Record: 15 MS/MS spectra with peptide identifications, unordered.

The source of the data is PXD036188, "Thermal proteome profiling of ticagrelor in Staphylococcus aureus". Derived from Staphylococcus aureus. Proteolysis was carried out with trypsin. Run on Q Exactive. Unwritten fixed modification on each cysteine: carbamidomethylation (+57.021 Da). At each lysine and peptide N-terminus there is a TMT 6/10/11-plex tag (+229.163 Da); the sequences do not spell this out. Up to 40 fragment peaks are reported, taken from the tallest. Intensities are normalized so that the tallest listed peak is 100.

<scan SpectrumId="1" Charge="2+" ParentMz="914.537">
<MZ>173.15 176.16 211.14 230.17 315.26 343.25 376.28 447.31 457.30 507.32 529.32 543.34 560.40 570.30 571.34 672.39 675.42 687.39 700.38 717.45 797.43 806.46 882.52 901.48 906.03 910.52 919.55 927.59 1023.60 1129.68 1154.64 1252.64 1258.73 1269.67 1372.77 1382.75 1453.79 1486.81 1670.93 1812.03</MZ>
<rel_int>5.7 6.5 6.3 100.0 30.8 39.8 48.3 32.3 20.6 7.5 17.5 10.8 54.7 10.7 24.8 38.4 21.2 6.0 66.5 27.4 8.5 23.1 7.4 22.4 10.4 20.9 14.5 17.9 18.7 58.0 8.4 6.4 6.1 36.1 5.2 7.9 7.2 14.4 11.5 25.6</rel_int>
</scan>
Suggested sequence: IADTGVDPLPLMK 0.99
Fragment assignments: intact tag (230.17); a1 (315.26); b1 (343.25); y1 (376.28); y2 (507.32); b3 (529.32); b5 (687.39); y4 (717.45); b7 (901.48); p-NH3(2+) (906.03); y6 (927.59)

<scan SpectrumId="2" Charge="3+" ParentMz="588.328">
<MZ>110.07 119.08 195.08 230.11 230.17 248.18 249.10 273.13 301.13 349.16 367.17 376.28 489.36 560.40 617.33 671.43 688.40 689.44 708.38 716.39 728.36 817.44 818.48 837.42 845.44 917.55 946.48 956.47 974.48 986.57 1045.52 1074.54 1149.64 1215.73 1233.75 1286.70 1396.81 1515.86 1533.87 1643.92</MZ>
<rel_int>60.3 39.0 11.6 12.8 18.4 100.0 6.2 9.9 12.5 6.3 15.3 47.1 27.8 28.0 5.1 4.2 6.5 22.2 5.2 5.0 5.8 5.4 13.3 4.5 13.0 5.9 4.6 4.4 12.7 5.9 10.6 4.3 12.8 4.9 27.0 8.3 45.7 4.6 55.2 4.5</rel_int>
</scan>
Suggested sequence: TQHYSVEEAIK 0.99
Species: Staphylococcus aureus
Fragment assignments: H immonium (110.07); intact tag (230.17); y1 (376.28); y2 (489.36); y3 (560.40); y4-H2O (671.43); y4 (689.44); y10-NH3(2+) (708.38); y5 (818.48); y6 (917.55); y7-H2O (986.57); b7 (1074.54); y8-H2O (1149.64); y9-H2O (1286.70)

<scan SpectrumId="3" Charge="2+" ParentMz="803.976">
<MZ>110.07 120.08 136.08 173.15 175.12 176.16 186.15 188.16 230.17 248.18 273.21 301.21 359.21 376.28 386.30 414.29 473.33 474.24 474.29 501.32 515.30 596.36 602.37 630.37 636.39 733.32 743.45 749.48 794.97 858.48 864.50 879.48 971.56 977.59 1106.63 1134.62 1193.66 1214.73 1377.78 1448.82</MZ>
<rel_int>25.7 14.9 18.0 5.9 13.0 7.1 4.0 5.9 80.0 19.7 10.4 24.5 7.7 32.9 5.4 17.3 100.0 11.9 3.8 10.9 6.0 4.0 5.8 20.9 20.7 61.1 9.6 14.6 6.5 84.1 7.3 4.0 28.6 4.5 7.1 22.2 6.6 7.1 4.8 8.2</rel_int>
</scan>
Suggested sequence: ALSELDIYPK 0.99
Fragment assignments: Y immonium (136.08); intact tag (230.17); a1 (273.21); b1 (301.21); y1 (376.28); a2 (386.30); b2 (414.29); y2 (473.33); b3 (501.32); a4 (602.37); b4 (630.37); y3 (636.39); b5 (743.45); y4 (749.48); p-H2O(2+) (794.97); b6 (858.48); y5 (864.50); b7 (971.56); y6 (977.59); y7 (1106.63); b8 (1134.62); y8 (1193.66)

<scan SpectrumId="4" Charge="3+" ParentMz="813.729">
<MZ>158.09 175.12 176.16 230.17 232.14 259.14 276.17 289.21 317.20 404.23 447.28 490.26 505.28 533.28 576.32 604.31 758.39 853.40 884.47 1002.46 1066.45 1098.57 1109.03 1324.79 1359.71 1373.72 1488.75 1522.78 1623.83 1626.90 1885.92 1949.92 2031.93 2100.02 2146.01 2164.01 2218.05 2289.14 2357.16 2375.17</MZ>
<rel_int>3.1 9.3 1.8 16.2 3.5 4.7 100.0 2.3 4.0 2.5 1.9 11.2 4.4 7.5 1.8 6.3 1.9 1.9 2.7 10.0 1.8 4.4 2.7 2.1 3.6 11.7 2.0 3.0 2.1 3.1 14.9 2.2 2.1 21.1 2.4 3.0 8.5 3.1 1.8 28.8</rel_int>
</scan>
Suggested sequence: SSEAM[+15.9949]AEDKYTFDVDTR 0.99
Species: Staphylococcus aureus
Fragment assignments: y1-NH3 (158.09); y1 (175.12); intact tag (230.17); y2-NH3 (259.14); y2 (276.17); a1 (289.21); b1 (317.20); b2 (404.23); y4 (490.26); a3 (505.28); b3 (533.28); a4 (576.32); b4 (604.31); b6-CH4SO (758.39); y7 (853.40); b8-CH4SO (1002.46); b8 (1066.45); b9-CH4SO (1359.71); y9 (1373.72); y10 (1488.75); b10-CH4SO (1522.78); b11-CH4SO (1623.83); b13-CH4SO (1885.92); b13 (1949.92); b15-CH4SO (2100.02); b15-H2O (2146.01); b15 (2164.01)

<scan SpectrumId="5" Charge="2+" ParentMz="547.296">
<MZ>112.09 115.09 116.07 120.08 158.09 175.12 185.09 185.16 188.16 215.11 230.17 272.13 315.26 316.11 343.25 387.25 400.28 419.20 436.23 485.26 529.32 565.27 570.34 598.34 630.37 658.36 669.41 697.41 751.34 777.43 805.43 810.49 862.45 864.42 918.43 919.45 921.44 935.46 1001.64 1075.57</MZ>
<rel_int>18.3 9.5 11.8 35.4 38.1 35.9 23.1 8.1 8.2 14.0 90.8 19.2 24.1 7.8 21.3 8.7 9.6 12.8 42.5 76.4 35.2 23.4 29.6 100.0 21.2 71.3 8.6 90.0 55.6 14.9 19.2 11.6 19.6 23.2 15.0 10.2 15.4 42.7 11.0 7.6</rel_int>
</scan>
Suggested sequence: IGEEFGGR 0.99
Fragment assignments: R-NH3 immonium (112.09); F immonium (120.08); y1-NH3 (158.09); y1 (175.12); y2-NH3 (215.11); intact tag (230.17); y3-NH3 (272.13); a1 (315.26); GEE internal (316.11); b1 (343.25); b2 (400.28); y4-NH3 (419.20); y4 (436.23); b3 (529.32); y5 (565.27); a4 (630.37); b4 (658.36); y7 (751.34); a5 (777.43); b5 (805.43); b6 (862.45)

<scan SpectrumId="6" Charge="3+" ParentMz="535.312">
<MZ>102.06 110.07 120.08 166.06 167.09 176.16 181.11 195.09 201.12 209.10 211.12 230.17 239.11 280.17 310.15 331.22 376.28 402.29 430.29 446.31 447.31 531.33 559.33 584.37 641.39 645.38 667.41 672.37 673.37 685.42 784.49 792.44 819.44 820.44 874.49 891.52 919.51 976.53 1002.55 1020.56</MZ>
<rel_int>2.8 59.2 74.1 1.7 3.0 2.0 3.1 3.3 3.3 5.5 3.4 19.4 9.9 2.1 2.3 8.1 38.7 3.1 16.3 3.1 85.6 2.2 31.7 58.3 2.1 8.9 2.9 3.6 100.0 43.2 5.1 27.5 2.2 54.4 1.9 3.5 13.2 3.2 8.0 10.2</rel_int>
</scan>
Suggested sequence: TVENFVTHAK 0.99
Species: Staphylococcus aureus
Fragment assignments: E immonium (102.06); H immonium (110.07); F immonium (120.08); HA-CO internal (181.11); VT internal (201.12); HA internal (209.10); TH-CO internal (211.12); intact tag (230.17); TH internal (239.11); THA internal (310.15); b1 (331.22); y1 (376.28); a2 (402.29); b2 (430.29); y2 (447.31); a3 (531.33); b3 (559.33); y3 (584.37); a4 (645.38); y4-H2O (667.41); b4 (673.37); y4 (685.42); y5 (784.49); a5 (792.44); b5 (820.44); a6 (891.52); b6 (919.51); b7-H2O (1002.55); b7 (1020.56)

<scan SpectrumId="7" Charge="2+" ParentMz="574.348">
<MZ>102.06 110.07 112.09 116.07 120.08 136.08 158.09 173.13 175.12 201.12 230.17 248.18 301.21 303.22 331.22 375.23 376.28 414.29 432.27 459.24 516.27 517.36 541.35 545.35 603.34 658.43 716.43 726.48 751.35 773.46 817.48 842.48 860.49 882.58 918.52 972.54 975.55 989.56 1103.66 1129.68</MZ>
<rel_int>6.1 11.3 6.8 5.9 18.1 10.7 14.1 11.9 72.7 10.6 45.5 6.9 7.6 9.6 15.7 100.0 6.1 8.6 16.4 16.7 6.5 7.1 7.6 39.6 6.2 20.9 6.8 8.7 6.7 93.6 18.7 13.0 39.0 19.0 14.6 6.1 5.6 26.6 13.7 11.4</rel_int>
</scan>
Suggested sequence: TTLLDSIR 0.99
Species: Staphylococcus aureus
Fragment assignments: R-NH3 immonium (112.09); y1-NH3 (158.09); SI-CO internal (173.13); y1 (175.12); SI internal (201.12); intact tag (230.17); a1 (303.22); b1 (331.22); y3 (375.23); b2 (432.27); a3 (517.36); b3 (545.35); y5 (603.34); b4 (658.43); y6 (716.43); b5 (773.46); y7 (817.48); b6-H2O (842.48); b6 (860.49)

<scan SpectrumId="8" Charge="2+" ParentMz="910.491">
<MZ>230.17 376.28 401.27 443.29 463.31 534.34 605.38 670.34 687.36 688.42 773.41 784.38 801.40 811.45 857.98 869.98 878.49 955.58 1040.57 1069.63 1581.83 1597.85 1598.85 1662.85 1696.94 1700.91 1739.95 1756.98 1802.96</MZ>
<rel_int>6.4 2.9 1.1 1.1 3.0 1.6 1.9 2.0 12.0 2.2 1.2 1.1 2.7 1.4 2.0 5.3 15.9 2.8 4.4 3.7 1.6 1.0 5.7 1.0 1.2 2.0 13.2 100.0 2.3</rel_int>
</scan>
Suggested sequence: GREDNPGIM[+15.9949]AASK 0.90
Species: Staphylococcus aureus
Fragment assignments: intact tag (230.17); y1 (376.28); b2 (443.29); y2 (463.31); y3 (534.34); y4 (605.38); b4-NH3 (670.34); b4 (687.36); y5-CH4SO (688.42); a5 (773.41); b5-NH3 (784.38); b5 (801.40); p-CH4SO(2+) (878.49); y8-CH4SO (955.58); y9-CH4SO (1069.63)

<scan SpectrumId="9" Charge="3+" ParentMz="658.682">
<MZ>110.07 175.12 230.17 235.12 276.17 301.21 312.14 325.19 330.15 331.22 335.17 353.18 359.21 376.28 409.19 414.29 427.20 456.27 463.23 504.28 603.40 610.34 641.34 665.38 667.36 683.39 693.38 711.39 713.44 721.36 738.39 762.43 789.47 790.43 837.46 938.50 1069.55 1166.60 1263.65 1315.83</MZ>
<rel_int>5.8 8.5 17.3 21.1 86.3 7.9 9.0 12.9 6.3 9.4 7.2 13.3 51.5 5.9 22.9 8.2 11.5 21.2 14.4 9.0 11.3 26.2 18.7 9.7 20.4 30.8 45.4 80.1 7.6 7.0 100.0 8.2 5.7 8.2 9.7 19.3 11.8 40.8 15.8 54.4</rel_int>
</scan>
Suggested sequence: EPPGTPPMTVPHLDTR 0.99
Species: Staphylococcus aureus
Fragment assignments: H immonium (110.07); y1 (175.12); intact tag (230.17); PH internal (235.12); y2 (276.17); PMT-H2O internal (312.14); PMT internal (330.15); a1 (331.22); PPGT internal (353.18); b1 (359.21); TPPM internal (427.20); b2 (456.27); PHLD internal (463.23); y4 (504.28); b4 (610.34); y5 (641.34); a5 (683.39); b5-H2O (693.38); b5 (711.39); y6-NH3 (721.36); y6 (738.39); b6-H2O (790.43); y7 (837.46); y8 (938.50); y9 (1069.55); y10 (1166.60); y11 (1263.65)

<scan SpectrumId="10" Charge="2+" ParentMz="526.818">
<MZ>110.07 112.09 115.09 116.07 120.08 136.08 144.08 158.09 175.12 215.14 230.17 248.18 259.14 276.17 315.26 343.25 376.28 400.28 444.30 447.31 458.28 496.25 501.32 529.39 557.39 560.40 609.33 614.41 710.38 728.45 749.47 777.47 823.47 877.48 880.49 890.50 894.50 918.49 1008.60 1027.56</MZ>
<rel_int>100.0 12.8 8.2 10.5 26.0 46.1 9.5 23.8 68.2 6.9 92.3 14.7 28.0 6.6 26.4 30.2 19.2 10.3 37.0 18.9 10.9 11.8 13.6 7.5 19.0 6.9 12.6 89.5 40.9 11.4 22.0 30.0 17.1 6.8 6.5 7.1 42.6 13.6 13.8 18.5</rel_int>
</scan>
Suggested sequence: ITIGYTR 0.99
Species: Staphylococcus aureus
Fragment assignments: R-NH3 immonium (112.09); Y immonium (136.08); y1-NH3 (158.09); y1 (175.12); TI internal (215.14); intact tag (230.17); y2-NH3 (259.14); y2 (276.17); a1 (315.26); b1 (343.25); b2 (444.30); y4 (496.25); a3 (529.39); b3 (557.39); y5 (609.33); b4 (614.41); y6 (710.38); a5 (749.47); b5 (777.47)

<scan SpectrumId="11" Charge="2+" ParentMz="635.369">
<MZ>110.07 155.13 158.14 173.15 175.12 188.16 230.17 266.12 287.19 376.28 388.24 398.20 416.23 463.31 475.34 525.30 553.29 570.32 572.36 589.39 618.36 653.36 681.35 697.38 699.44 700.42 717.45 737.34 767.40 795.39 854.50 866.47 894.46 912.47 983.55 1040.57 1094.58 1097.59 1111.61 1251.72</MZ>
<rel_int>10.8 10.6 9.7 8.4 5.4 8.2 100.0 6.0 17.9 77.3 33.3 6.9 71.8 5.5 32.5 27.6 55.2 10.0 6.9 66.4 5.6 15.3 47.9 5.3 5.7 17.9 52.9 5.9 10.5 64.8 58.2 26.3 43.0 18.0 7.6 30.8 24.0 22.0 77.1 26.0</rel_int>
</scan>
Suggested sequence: GEHQNVK 0.99
Species: Staphylococcus aureus
Fragment assignments: H immonium (110.07); intact tag (230.17); HQ internal (266.12); b1 (287.19); y1 (376.28); a2 (388.24); b5(2+) (398.20); b2 (416.23); y2 (475.34); a3 (525.30); b3 (553.29); y3-NH3 (572.36); y3 (589.39); a4 (653.36); b4 (681.35); y4-H2O (699.44); y4-NH3 (700.42); y4 (717.45); a5 (767.40); b5 (795.39); y5 (854.50); a6 (866.47); b6 (894.46); y6 (983.55)

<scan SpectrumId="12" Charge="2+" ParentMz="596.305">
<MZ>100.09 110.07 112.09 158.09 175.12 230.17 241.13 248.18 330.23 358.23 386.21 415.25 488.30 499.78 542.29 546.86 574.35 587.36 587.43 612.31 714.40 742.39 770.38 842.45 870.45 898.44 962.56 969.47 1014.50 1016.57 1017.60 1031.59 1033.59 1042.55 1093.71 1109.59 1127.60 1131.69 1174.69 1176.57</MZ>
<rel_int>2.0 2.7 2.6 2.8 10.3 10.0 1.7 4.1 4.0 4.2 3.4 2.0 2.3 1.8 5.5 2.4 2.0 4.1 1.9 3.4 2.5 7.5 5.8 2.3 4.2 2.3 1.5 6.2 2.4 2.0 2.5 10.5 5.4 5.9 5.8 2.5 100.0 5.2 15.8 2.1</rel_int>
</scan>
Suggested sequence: QGTPEQM[+15.9949]R 0.90
Fragment assignments: R-NH3 immonium (112.09); y1-NH3 (158.09); y1 (175.12); intact tag (230.17); a1 (330.23); b1 (358.23); y3-CH4SO (386.21); b2 (415.25); a3 (488.30); y5-CH4SO (612.31); a5 (714.40); b5 (742.39); y7-CH4SO (770.38); a6 (842.45); b6 (870.45)

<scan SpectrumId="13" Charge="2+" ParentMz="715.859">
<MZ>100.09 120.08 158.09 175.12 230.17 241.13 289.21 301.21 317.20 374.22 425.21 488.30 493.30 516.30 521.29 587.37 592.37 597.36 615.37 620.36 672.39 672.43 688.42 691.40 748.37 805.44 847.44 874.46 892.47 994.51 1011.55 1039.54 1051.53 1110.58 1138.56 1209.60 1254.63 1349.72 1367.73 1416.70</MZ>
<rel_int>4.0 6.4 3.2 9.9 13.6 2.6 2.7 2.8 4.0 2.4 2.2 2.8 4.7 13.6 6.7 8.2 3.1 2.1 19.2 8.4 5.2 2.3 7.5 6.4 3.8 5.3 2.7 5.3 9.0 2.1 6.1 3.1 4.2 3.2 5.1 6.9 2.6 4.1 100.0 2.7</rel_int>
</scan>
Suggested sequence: SFQEAVDSYR 0.90
Species: Staphylococcus aureus
Fragment assignments: F immonium (120.08); y1-NH3 (158.09); y1 (175.12); intact tag (230.17); a1 (289.21); b1 (317.20); y3 (425.21); b6-NH3 (874.46)

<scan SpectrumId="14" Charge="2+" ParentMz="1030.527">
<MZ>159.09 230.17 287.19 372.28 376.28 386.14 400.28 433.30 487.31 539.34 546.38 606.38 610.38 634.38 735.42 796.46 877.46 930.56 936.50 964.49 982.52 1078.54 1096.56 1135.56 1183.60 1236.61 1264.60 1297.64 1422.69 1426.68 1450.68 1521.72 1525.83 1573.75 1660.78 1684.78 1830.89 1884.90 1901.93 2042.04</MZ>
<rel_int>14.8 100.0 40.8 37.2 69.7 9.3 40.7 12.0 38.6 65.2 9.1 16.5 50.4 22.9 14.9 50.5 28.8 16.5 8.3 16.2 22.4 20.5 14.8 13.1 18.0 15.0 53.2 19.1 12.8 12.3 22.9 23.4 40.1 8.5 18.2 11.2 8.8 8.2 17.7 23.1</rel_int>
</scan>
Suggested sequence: GISFENSNGEWAYK 0.99
Fragment assignments: W immonium (159.09); intact tag (230.17); b1 (287.19); a2 (372.28); y1 (376.28); b2 (400.28); b3 (487.31); y2 (539.34); a4 (606.38); y3 (610.38); b4 (634.38); y4 (796.46); b6 (877.46); a7 (936.50); b7 (964.49); y6 (982.52); b8 (1078.54); y7 (1096.56); b9 (1135.56); y8 (1183.60); a10 (1236.61); b10 (1264.60); y9 (1297.64); a11 (1422.69); y10 (1426.68); b11 (1450.68); b12 (1521.72); y11 (1573.75); y12 (1660.78); b13 (1684.78)

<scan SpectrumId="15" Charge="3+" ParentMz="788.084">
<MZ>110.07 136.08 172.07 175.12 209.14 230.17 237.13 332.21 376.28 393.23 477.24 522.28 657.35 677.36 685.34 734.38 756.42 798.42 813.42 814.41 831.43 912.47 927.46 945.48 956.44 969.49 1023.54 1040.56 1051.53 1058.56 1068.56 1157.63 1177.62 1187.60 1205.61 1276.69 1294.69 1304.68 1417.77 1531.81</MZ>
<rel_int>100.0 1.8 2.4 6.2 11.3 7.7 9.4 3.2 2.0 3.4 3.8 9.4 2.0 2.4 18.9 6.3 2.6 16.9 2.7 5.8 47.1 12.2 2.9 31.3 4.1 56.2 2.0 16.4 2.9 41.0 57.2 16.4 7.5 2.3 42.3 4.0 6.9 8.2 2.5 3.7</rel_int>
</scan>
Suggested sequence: YEYINGVHVINPGSISQSR 0.99
Fragment assignments: H immonium (110.07); Y immonium (136.08); NG internal (172.07); y1 (175.12); VH-CO internal (209.14); intact tag (230.17); VH internal (237.13); b1 (393.23); y4 (477.24); b2 (522.28); a3 (657.35); y6 (677.36); b3 (685.34); y7 (734.38); b4 (798.42); y8-H2O (813.42); y8-NH3 (814.41); y8 (831.43); b5 (912.47); y9-H2O (927.46); y9 (945.48); b6 (969.49); a7 (1040.56); b7-NH3 (1051.53); y10 (1058.56); b7 (1068.56); y11 (1157.63); a8 (1177.62); b8-H2O (1187.60); b8 (1205.61); y12-H2O (1276.69); y12 (1294.69); b9 (1304.68); b10 (1417.77); b11 (1531.81)